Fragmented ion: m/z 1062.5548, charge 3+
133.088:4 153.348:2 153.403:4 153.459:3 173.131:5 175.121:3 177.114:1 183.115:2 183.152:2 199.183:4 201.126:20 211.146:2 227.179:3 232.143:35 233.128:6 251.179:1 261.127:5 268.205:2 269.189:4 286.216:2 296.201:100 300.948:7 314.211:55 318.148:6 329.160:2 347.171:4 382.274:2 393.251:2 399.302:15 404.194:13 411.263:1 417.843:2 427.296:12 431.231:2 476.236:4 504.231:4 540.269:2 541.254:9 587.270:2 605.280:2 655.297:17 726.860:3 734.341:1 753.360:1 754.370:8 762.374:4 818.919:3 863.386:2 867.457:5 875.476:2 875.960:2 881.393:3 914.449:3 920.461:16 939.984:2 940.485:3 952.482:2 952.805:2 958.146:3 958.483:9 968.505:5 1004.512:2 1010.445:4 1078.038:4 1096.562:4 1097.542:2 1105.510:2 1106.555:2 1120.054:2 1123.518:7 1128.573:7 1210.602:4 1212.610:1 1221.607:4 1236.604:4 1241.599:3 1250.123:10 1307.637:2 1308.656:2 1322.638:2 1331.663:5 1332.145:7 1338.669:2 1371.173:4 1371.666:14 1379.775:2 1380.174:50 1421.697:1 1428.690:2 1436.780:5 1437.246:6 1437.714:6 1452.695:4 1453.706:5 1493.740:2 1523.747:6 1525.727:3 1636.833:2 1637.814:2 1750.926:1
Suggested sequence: LSILPYGWTFEELLANQNQTLVNHGN(deam)GR, probability 98%
PTMs: deamidation on N26
Molecular formula: C143H217N39O44
Calculated mass: 3184.5942 Da
Precursor error: +15.2 ppm
Stretches of unproven order: L1-S2, E12-L13
Annotated peaks: 175.121 y1; 232.143 y2; 347.171 y3; 404.194 y4; 541.254 y5; 655.297 y6; 754.370 y7; 867.457 y8; 968.505 y9; 1096.562 y10; 1210.602 y11; 1338.669 y12; 1452.695 y13; 726.860 y13^2+; 1523.747 y14; 762.374 y14^2+; 1636.833 y15; 818.919 y15^2+; 939.984 y17^2+; 1004.512 y18^2+; 1078.038 y19^2+; 1128.573 y20^2+; 1221.607 y21^2+; 1250.123 y22^2+; 1331.663 y23^2+; 1380.174 y24^2+; 958.146 y25^3+; 201.126 b2; 314.211 b3; 427.296 b4; 329.160 y3-18; 476.236 y9-17^2+; 540.269 y10-17^2+; 1120.054 y20-17^2+; 1212.610 y21-18^2+; 1241.599 y22-17^2+; 1322.638 y23-18^2+; 1371.173 y24-18^2+; 1371.666 y24-17^2+; 183.115 b2-18; 296.201 b3-18; 173.131 a2; 286.216 a3; 399.302 a4; 183.152 internal-LP-28; 199.183 internal-IL-28; 211.146 internal-LP; 227.179 internal-IL; 261.127 internal-PY; 318.148 internal-PYG; 411.263 internal-SILP; 431.231 internal-LPYG; 504.231 internal-PYGW; 605.280 internal-PYGWT; 940.485 y17^2+ isotope; 958.483 y25^3+ isotope; 1453.706 y13 isotope

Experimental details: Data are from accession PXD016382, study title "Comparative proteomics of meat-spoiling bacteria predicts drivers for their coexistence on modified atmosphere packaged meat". Experimental condition: material: bacterial cells; medium: meat simulation medium; time: exponential growth phase. The protease used was trypsin. The mass spectrometer used was Q Exactive HF-X, with HCD as the fragmentation method.